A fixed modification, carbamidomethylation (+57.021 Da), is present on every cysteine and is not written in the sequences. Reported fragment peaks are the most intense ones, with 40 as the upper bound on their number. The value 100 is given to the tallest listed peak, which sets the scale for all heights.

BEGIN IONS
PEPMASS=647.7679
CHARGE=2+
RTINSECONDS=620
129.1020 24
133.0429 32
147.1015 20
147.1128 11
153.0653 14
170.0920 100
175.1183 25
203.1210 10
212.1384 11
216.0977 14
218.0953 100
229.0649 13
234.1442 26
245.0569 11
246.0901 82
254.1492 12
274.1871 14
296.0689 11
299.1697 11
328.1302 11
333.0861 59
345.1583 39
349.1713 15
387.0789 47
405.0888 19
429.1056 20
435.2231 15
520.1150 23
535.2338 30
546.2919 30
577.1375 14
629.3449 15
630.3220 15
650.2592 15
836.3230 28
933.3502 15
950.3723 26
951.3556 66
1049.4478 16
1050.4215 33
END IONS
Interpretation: NMVNGEDGEDSK
Certainty: 0.99
PTMs: none
Elemental formula: C49H79N15O24S
Explained intensity: 41%
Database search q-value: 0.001
Protein match: Seminal vesicle secretory protein 6 (Svs6, Q64356)
Organism: Mus musculus
Peak assignments:
| m/z | ion |
|---|---|
| 218.0953 | a2 |
| 246.0901 | b2 |
| 345.1583 | b3 |
| 535.2338 | y5 |
| 836.3230 | y8 |
| 950.3723 | y9 |
| 234.1442 | y2 |
| 129.1020 | y1-H2O |
| 1049.4478 | y10 |
| 349.1713 | y3 |
| 933.3502 | y9-NH3 |
| 650.2592 | y6 |
| 229.0649 | b2-NH3 |
| 147.1128 | y1 |
| 328.1302 | b3-NH3 |

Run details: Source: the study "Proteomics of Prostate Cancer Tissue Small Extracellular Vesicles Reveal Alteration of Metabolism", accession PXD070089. Sample species: Mus musculus. Sample details: material: prostate tissue small extracellular vesicles; extract: ultracentrifugation with iodixanol density cushion. Proteins were proteolysed with trypsin. Setup: Q Exactive HF, HCD.